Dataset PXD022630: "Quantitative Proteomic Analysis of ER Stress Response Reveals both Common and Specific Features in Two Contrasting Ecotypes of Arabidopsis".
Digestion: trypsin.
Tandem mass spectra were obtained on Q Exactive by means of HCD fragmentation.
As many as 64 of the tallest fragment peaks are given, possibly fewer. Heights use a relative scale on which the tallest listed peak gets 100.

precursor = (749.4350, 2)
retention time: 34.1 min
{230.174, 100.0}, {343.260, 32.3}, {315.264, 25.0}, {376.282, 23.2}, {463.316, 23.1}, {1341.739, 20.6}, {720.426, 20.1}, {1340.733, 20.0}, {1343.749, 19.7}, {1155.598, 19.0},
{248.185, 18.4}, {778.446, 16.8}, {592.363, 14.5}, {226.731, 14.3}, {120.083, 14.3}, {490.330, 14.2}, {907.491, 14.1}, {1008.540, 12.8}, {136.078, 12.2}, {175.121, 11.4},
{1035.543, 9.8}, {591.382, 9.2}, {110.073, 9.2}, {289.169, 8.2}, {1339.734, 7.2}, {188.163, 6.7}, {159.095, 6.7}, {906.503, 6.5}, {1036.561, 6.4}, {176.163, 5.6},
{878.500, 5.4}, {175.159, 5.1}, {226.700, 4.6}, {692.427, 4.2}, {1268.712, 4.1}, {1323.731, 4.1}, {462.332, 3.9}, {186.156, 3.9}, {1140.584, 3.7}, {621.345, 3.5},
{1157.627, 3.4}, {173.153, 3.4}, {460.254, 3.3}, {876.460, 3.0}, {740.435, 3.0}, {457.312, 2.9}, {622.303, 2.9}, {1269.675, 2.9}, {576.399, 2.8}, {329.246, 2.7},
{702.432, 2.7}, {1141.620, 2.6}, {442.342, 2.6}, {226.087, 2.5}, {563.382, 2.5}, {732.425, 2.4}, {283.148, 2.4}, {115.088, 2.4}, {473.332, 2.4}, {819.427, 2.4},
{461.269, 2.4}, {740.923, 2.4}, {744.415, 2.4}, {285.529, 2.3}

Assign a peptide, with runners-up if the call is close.
(tmt)-IFTEWESK(tmt) (99%)

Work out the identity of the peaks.
F immonium	120.083
W immonium	159.095
intact tag	230.174
a1	315.264
b1	343.260
y1	376.282
a2	462.332
y2	463.316
b2	490.330
a3	563.382
b3	591.382
y3	592.363
a4	692.427
b4	720.426
precursor-H2O++	740.435
precursor-NH3++	740.923
y4	778.446
b5	906.503
y5	907.491
y6	1008.540
b6	1035.543
b6 13C	1036.561
y7	1155.598

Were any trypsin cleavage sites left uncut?
No, none.